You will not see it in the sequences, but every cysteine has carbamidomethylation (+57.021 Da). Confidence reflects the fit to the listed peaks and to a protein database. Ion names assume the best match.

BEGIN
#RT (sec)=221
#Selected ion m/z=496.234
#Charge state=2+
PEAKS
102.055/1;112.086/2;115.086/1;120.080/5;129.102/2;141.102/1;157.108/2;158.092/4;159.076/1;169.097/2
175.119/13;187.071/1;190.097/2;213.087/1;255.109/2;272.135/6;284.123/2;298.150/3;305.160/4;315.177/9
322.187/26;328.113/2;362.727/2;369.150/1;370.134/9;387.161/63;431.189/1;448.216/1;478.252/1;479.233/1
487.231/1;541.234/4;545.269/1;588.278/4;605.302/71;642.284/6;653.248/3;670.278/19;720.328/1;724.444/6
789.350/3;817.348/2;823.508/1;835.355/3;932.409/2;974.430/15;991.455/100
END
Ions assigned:
- immonium E, 102.055
- immonium R-NH3, 112.086
- immonium F, 120.080
- y1-H2O, 157.108
- y1-NH3, 158.092
- internal GE-CO, 159.076
- y1, 175.119
- internal GE, 187.071
- internal DP, 213.087
- b2-NH3, 255.109
- b2, 272.135
- internal PGE, 284.123
- y2-NH3, 305.160
- y2, 322.187
- internal DDP, 328.113
- b3-H2O, 369.150
- b3-NH3, 370.134
- b3, 387.161
- internal PGEF, 431.189
- precursor-H2O^2, 487.231
- b5, 541.234
- y5-NH3, 588.278
- y5, 605.302
- a6, 642.284
- b6-NH3, 653.248
- b6, 670.278
- y6, 720.328
- a7, 789.350
- b7, 817.348
- y7, 835.355
- precursor, 991.455
Top hit: RDDPGEFR
Conf.: 0.99
Modifications: none; Molecular formula: C41H62N14O15; Theoretical neutral mass: 990.4519 Da; Share of listed intensity explained: 88%; Bond coverage: 6 of 7

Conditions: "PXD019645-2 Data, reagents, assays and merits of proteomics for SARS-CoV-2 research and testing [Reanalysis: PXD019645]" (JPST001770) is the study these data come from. Digestion enzyme: trypsin. Run on Orbitrap Fusion Lumos.